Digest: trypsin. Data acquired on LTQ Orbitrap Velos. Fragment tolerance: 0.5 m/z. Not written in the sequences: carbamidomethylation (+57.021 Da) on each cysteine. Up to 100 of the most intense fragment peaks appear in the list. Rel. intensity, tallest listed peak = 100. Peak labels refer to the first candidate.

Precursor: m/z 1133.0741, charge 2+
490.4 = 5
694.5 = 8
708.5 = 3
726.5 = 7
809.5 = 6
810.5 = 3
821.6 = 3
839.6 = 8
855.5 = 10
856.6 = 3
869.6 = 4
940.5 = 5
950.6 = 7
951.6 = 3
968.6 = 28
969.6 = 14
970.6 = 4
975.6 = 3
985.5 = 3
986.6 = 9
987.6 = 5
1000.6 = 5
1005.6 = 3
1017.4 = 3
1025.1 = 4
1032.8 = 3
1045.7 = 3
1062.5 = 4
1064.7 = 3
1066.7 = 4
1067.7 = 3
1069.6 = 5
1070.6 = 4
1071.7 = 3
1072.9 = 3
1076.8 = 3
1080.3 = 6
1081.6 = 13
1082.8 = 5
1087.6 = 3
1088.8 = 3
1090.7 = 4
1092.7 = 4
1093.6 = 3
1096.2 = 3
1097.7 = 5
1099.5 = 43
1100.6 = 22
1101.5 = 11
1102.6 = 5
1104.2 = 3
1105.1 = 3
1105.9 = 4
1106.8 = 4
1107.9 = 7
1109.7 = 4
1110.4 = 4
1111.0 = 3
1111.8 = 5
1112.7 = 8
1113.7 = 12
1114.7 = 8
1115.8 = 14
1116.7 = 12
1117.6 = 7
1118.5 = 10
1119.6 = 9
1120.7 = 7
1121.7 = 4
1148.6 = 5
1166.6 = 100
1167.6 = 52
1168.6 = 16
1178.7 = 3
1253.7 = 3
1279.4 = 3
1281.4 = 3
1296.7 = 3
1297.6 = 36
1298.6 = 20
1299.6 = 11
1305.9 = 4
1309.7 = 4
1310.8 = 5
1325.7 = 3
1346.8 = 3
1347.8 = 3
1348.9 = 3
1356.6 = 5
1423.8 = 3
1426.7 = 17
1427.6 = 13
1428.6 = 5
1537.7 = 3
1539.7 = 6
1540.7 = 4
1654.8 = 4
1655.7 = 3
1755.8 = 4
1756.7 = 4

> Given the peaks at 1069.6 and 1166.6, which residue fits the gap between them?
The residue matching the gap of 97.0 is proline (P), residue mass 97.1.

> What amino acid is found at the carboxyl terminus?
Arginine, symbol R.

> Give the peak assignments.
* 490.4 = y4
* 694.5 = y6
* 809.5 = y7
* 940.5 = y8
* 1069.6 = y9
* 1166.6 = y10
* 1297.6 = y11
* 1426.7 = y12
* 1539.7 = y13
* 1654.8 = y14
* 1755.8 = y15
* 726.5 = b7
* 839.6 = b8
* 968.6 = b9
* 1099.5 = b10
* 1325.7 = b12
* 1148.6 = y10-H2O
* 708.5 = b7-H2O
* 821.6 = b8-H2O
* 950.6 = b9-H2O
* 1081.6 = b10-H2O
* 1178.7 = b11-H2O
* 810.5 = y7 isotope
* 969.6 = b9 isotope
* 1082.8 = b10-H2O isotope
* 1100.6 = b10 isotope
* 1167.6 = y10 isotope
* 1298.6 = y11 isotope
* 1427.6 = y12 isotope
* 1540.7 = y13 isotope
* 1655.7 = y14 isotope
* 1756.7 = y15 isotope

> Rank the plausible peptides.
IALVLTDLEMPEMDGFTLTR (confident, 99%)

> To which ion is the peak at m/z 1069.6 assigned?
m/z 1069.6 is y9: the last 9 residues (EMDGFTLTR), charge 1+.